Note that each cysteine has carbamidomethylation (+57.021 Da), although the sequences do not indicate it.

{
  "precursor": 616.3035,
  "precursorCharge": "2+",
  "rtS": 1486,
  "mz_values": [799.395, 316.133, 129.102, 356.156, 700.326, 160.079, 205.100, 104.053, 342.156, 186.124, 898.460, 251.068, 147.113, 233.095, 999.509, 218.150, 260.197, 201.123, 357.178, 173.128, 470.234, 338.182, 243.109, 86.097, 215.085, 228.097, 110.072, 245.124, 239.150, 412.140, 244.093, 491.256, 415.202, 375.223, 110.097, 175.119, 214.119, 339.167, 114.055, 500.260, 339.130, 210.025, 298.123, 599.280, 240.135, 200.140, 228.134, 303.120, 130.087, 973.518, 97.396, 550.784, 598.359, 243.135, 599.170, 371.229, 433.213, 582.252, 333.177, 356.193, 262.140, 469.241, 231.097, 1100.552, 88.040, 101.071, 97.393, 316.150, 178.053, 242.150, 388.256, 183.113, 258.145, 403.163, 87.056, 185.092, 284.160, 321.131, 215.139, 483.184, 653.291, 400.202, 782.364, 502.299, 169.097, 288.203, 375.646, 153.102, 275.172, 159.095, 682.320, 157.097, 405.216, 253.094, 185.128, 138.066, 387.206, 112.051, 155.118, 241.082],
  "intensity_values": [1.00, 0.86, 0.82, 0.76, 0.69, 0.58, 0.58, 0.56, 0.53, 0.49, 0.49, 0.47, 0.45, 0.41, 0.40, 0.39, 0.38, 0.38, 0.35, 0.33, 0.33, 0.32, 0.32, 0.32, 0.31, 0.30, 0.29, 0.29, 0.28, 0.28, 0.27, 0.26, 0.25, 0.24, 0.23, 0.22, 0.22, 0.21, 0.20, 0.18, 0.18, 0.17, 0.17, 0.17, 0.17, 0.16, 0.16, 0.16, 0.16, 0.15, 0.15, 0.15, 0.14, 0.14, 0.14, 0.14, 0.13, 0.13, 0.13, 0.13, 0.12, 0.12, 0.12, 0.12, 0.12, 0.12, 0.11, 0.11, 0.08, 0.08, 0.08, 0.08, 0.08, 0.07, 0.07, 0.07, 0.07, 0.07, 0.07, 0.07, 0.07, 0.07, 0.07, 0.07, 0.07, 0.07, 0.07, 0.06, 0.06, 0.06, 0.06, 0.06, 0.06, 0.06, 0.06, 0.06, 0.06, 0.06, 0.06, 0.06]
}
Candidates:
1. MTTVVTEHDAK (confident, 99%)
Calculated mass: 1230.5914 Da
Matched intensity: 49%
Organism: Porites lobata
Observed mass: 1230.592 Da
Explained peaks:
88.040 → imm D
104.053 → imm M
110.072 → imm H
129.102 → y1-H2O
130.087 → y1-NH3
147.113 → y1
200.140 → y2-H2O
201.123 → y2-NH3
205.100 → a2
215.085 → b2-H2O
218.150 → y2
231.097 → internal TE
233.095 → b2
253.094 → internal HD
316.133 → b3-H2O
316.150 → y3-NH3
333.177 → y3
342.156 → y6-NH3^2
400.202 → y7^2
405.216 → a4
415.202 → b4-H2O
433.213 → b4
470.234 → y4
483.184 → internal TEHD
491.256 → y9-H2O^2
500.260 → y9^2
550.784 → y10^2
582.252 → y5-NH3
599.280 → y5
682.320 → y6-H2O
700.326 → y6
782.364 → y7-NH3
799.395 → y7
898.460 → y8
999.509 → y9
1100.552 → y10

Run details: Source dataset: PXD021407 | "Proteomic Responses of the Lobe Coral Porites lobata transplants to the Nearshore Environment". Biological source: Porites lobata. Sample details: material: coral fragment; extract: host S9 post-mitochondrial protein fraction, tryptic digest. Cleavage enzyme: trypsin. Spectra from Q Exactive, fragmentation method HCD.